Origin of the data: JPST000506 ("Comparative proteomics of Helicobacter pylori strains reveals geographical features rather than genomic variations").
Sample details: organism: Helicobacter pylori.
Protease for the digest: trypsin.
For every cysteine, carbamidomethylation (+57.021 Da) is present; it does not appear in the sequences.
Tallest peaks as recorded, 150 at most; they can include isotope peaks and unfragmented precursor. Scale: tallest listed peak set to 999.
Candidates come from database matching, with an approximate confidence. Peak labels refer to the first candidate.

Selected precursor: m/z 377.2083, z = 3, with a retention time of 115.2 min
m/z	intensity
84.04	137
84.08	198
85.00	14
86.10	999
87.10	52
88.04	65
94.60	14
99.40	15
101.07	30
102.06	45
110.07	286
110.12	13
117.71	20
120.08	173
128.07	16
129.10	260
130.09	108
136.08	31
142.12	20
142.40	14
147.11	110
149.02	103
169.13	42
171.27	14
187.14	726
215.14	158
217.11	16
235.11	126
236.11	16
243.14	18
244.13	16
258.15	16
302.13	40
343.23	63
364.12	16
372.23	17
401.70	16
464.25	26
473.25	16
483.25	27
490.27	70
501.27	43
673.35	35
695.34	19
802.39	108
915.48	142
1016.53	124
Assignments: 302.13 = y(3) +PDA, 673.35 = y(6) +DKK, 802.39 = y(7) +E, 401.70 = y(7)^2, 915.48 = y(8) +L, 1016.53 = y(9) +T, 215.14 = b(2) +IT, 187.14 = a(2), 243.14 = int(LE), 372.23 = int(DKK), 501.27 = int(EDKK), 84.04 = imm(E-18), 84.08 = imm(K-17), 86.10 = imm(L/I), 88.04 = imm(D), 102.06 = imm(E), 87.10 = imm(L/I) 13C
Putative peptide: ITLEDKKPDA (0.99)
Molecular formula: C49H84N12O18; Mass error: +0.4 ppm; Share of listed intensity explained: 63%